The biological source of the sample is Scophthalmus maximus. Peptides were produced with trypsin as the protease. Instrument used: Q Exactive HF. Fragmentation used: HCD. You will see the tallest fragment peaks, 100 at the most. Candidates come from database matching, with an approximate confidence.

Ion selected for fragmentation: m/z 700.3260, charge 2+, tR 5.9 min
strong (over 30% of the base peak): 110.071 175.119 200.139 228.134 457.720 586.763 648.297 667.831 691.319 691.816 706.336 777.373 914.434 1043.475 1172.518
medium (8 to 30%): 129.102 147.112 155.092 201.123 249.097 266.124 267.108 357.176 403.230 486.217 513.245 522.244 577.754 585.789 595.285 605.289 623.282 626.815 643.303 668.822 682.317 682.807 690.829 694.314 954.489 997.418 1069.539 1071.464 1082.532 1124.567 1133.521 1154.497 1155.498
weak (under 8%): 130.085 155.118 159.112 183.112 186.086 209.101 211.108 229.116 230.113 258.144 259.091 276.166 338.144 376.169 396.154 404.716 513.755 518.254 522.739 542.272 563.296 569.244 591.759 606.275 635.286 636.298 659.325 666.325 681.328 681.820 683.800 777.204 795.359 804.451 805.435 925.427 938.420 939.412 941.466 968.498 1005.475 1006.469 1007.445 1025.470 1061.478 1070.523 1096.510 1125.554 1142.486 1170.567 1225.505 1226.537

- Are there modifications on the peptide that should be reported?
  No modification to report.

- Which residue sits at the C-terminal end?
  R (arginine).

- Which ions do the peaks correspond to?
  * 110.071 = imm(H)
* 175.119 = y1
* 200.139 = a2
* 209.101 = int. HA
* 211.108 = b2-NH3
* 228.134 = b2
* 249.097 = int. EH-H2O
* 259.091 = int. EE
* 267.108 = int. EH
* 338.144 = int. EHA
* 357.176 = b3
* 396.154 = int. EEH
* 403.230 = y3
* 457.720 = y8^2+
* 486.217 = b4
* 518.254 = y4
* 522.244 = y9^2+
* 577.754 = y10-H2O^2+
* 586.763 = y10^2+
* 595.285 = a5
* 605.289 = y5
* 623.282 = b5
* 643.303 = y11^2+
* 666.325 = a6
* 691.319 = parent-H2O^2+
* 691.816 = parent-NH3^2+
* 694.314 = b6
* 706.336 = y6
* 777.373 = y7
* 795.359 = b7
* 914.434 = y8
* 997.418 = b9
* 1025.470 = y9-H2O
* 1043.475 = y9
* 1154.497 = y10-H2O
* 1155.498 = y10-NH3
* 1172.518 = y10

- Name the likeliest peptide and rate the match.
    NIEEHATSDVER (firm, 99%)

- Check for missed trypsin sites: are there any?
  None were missed.

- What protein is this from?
  small monomeric GTPase (F2P81_004036, A0A6A4TCT8), residues 105 to 116; it is shared, with other genes numbering 1.

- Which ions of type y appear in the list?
  y1, y3, y4, y5, y6, y7, y8, y9, y10 and y11.

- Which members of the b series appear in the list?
  b2, b3, b4, b5, b6, b7 and b9.